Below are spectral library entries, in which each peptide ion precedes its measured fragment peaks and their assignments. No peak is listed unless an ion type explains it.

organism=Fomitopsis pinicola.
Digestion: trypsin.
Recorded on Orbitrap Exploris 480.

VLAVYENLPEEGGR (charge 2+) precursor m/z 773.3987
136.08:999 imm Y
175.12:373 y1+
185.16:266 a2+
213.16:580 b2+
284.20:425 b3+
644.30:600 y6+
871.43:268 y8+
1000.47:360 y9+
1163.53:505 y10+
Estimated probability: 0.99

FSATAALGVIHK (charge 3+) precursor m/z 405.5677
120.08:999 imm F
129.10:158 y1-H2O+
147.11:68 y1+
207.11:191 a2+
266.16:93 y2-H2O+
284.17:144 y2+
397.26:133 y3+
553.35:206 y5+
666.44:104 y6+
737.47:84 y7+
808.50:149 y8+
Estimated probability: 0.99

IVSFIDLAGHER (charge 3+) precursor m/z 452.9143
120.08:740 imm F
175.12:340 y1+
185.16:999 a2+
207.11:744 int(SF-CO)
213.16:247 b2+
235.11:361 int(SF)
341.68:136 y6++
498.24:416 y4+
569.28:505 y5+
682.37:364 y6+
797.39:729 y7+
910.47:583 y8+
Estimated probability: 0.99